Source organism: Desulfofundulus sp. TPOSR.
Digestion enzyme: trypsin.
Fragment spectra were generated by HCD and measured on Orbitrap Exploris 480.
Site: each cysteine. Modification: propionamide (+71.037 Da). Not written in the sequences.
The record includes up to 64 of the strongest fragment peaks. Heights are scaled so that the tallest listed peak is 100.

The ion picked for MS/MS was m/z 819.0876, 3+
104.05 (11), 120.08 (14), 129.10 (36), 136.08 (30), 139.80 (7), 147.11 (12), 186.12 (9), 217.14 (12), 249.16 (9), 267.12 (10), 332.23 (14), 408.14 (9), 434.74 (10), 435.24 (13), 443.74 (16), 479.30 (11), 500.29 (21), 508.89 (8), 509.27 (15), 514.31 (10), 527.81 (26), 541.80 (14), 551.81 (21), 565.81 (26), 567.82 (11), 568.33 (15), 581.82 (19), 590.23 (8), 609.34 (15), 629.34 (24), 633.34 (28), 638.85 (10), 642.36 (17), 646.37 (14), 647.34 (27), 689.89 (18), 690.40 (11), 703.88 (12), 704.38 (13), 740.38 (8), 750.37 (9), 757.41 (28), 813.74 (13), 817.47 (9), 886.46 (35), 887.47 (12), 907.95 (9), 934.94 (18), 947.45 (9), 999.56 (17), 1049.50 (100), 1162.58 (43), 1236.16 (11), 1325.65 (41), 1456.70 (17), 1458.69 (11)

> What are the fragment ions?
147.11 = y1 +K | 332.23 = y3 +GK | 479.30 = y4 +F | 642.36 = y5 +Y | 1049.50 = y8 +YED | 1162.58 = y9 +I | 1325.65 = y10 +Y | 1456.70 = y11 +M | 514.31 = b4 | 629.34 = b5 +D | 443.74 = b7^2 +KE | 999.56 = b8 +L | 500.29 = b8^2 | 565.81 = b9^2 +M | 647.34 = b10^2 +Y | 703.88 = b11^2 +I | 129.10 = y1-H2O | 434.74 = b7-H2O^2 | 186.12 = int(GK) | 408.14 = int(YED) | 104.05 = immonium M | 120.08 = immonium F | 136.08 = immonium Y | 704.38 = b11^2 iso1

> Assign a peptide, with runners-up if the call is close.
1. RPLFDKELMYIYEDYFGKK, firm

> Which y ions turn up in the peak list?
y1, y3, y4, y5, y8, y9, y10 and y11.

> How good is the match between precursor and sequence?
From the calculated m/z, 819.0837, an error of +4.7 ppm follows.